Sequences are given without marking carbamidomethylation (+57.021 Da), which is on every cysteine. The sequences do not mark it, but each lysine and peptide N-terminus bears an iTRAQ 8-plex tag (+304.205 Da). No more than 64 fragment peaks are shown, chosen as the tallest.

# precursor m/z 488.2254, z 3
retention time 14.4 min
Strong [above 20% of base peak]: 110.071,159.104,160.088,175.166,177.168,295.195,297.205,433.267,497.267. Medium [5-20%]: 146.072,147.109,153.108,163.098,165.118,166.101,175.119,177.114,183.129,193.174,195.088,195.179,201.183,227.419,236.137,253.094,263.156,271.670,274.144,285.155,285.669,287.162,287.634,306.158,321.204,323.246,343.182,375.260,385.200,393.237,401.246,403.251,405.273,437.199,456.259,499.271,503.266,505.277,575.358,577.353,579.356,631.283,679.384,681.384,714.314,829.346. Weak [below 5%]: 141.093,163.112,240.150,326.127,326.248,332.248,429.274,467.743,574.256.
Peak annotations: [(110.07, "imm(H)"), (175.12, "y1"), (285.67, "b2++"), (287.63, "y4++"), (306.16, "y2"), (326.13, "int. GHM"), (343.18, "b3++"), (405.27, "a1"), (433.27, "b1"), (437.20, "y3"), (574.26, "y4"), (631.28, "y5"), (714.31, "y6-CH4SO"), (829.35, "y7-CH4SO")]
Likeliest peptide: QHDM[Oxidation]GHMMR
ID confidence: 0.99
Lower-ranked matches: n/a
PTMs: oxidation on M4 | Formula: C51[13C]7H95N20[15N]O17S3 | Monoisotopic mass: 1461.6582 Da | Precursor error: -2.6 ppm | Explained intensity: 30% | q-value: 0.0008 | Protein's organism: Capra hircus

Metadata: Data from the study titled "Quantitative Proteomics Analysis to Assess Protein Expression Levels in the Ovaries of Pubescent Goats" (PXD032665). Species sampled: Capra hircus. The proteins had been digested by trypsin. The data come from Q Exactive HF.